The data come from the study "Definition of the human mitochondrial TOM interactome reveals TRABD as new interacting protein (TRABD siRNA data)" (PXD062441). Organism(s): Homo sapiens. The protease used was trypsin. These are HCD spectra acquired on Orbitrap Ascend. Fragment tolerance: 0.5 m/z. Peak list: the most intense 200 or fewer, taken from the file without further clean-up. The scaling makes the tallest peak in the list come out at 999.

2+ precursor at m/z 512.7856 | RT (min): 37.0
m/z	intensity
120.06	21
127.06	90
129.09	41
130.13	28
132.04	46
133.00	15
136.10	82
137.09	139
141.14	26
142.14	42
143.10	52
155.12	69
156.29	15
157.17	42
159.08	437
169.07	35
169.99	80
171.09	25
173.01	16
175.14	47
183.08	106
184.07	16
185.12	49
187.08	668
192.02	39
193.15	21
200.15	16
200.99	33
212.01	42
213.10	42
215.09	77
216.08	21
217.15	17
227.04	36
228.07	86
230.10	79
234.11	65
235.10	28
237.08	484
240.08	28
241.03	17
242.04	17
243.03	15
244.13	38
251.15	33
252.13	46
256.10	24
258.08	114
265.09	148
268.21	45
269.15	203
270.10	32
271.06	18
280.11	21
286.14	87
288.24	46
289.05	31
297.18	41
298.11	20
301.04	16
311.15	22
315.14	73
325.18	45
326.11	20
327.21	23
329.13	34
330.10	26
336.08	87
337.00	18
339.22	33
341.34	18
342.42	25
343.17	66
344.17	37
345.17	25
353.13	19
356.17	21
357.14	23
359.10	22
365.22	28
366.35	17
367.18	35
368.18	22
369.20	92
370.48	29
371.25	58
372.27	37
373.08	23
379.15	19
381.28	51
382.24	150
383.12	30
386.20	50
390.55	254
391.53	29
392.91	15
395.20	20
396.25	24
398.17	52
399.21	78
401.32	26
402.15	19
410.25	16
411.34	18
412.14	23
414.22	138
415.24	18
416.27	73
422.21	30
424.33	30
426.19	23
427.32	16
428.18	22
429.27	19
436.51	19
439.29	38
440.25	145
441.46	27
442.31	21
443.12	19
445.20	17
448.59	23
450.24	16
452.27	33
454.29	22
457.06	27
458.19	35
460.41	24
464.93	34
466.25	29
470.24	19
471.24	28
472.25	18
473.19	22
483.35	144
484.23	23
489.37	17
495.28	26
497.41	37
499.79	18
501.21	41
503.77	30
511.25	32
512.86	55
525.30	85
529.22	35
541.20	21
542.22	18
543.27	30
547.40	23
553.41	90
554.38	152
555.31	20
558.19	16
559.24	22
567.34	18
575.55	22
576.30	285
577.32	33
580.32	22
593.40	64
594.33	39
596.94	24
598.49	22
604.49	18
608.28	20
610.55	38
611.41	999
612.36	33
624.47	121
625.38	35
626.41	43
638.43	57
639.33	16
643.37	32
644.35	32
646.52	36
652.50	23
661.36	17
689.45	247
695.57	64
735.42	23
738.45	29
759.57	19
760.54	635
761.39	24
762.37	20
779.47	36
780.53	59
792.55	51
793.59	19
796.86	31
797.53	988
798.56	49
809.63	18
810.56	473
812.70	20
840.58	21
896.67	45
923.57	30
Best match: GAVWGATLNK[+8.0142]
Est. probability: 0.99
Chemical formula: C40[13C]6H73N11[15N]2O13
Explained intensity: 31%
Cleavages seen: 8 of 9
Protein match: Serine-threonine kinase receptor-associated protein (STRAP, Q9Y3F4)
Residues: 60-69
Organism: Homo sapiens
Measured neutral mass: 1023.557 Da
Stretches of unproven order: G1-A2
Assigned peaks: b2 = 129.09 | y1-H2O = 137.09 | y1 = 155.12 | imm W = 159.08 | b3 = 228.07 | y2 = 269.15 | y3 = 382.24 | y3 M+1 = 383.12 | a4 = 386.20 | b4-H2O = 396.25 | b4 = 414.22 | b4 M+1 = 415.24 | b5 = 471.24 | y4 = 483.35 | y4 M+1 = 484.23 | y5 = 554.38 | y5 M+1 = 555.31 | y6-H2O = 593.40 | y6 = 611.41 | y6 M+1 = 612.36 | b7 = 643.37 | b8-H2O = 738.45 | y7-H2O = 779.47 | y7 = 797.53 | y7 M+1 = 798.56